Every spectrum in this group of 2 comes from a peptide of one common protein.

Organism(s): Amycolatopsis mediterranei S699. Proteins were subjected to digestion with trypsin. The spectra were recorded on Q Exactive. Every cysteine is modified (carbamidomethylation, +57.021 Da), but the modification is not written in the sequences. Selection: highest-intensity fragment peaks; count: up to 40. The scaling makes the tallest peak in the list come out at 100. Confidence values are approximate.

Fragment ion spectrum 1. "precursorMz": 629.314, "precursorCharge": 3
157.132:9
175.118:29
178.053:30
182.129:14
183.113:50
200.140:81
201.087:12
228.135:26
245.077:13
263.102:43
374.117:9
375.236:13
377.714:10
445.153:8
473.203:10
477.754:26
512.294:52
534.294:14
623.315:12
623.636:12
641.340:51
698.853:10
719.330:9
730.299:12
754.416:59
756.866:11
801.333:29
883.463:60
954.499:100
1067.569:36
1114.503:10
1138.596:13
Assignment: QVFDEEALAELEHSIR
Conf.: 0.99
Explained peaks:
954.499,y8
200.140,a2
883.463,y7
754.416,y6
512.294,y4
641.340,y5
263.102,internal FD
1067.569,y9
801.333,b7-H2O
175.118,y1
477.754,y8^2+
228.135,b2
534.294,y9^2+
245.077,internal DE
375.236,y3
730.299,b6-H2O
201.087,internal EA
623.315,p-H2O^3+
623.636,p-NH3^3+
1114.503,b10-H2O
377.714,y6^2+
473.203,b4-NH3
698.853,y12^2+
374.117,internal DEE
445.153,internal DEEA

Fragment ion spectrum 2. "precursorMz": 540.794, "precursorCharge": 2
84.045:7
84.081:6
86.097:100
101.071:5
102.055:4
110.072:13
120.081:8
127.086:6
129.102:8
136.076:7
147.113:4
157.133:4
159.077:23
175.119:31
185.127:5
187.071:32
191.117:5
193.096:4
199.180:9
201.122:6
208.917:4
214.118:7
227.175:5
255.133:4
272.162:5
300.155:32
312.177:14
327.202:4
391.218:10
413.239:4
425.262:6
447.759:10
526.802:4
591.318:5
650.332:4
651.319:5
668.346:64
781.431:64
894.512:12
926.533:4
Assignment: DALLENIHR
Conf.: 0.99
Explained peaks:
86.097,imm. L/I
781.431,y6
668.346,y5
187.071,b2
300.155,b3
175.119,y1
159.077,a2
312.177,y2
110.072,imm. H
894.512,y7
391.218,y6^2+
447.759,y7^2+
199.180,internal LL-CO
84.045,imm. E-H2O
425.262,y3
227.175,internal LL
651.319,y5-NH3
272.162,a3
185.127,internal AL
650.332,y5-H2O
157.133,internal AL-CO
413.239,b4
102.055,imm. E

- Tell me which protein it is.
  Chromosome partitioning protein ParB (RAM_47990, A0A9R0P7Y0).

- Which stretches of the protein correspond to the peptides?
  QVFDEEALAELEHSIR (81-96), DALLENIHR (149-157).

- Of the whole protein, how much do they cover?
  Coverage: 25 of 333 residues, 8%.